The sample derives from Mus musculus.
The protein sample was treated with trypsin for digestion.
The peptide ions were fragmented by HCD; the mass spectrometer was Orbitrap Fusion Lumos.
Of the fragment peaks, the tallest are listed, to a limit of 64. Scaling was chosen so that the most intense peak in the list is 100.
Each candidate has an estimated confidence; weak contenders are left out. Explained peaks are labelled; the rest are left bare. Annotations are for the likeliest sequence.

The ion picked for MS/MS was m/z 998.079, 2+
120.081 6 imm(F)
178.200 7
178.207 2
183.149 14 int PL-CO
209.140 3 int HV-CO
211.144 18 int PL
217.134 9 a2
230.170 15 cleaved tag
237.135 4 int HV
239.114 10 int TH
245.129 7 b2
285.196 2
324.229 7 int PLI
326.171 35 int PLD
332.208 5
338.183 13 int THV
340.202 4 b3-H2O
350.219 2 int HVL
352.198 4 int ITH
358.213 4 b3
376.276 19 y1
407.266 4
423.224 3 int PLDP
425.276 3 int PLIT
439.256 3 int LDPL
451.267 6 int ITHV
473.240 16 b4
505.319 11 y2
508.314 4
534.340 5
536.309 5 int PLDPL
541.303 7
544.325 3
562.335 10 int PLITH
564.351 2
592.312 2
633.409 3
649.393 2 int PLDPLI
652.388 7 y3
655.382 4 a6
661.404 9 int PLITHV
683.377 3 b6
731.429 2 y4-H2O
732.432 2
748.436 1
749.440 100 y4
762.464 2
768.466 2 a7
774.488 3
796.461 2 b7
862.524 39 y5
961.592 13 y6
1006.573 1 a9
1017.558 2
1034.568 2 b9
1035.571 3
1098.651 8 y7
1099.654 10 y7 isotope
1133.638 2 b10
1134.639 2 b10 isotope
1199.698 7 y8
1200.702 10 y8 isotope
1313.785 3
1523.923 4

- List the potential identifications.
  FPLDPLITHVLPFEK(tmt)
Confidence in the match: confident
Alternatives: n/a

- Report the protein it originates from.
  Alcohol dehydrogenase 1 (Adh1, P00329), residues 341 to 355.

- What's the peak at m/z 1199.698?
  m/z 1199.698 = y8; the last 8 residues (THVLPFEK), charge 1+.

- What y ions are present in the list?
  y1, y2, y3, y4, y5, y6, y7 and y8.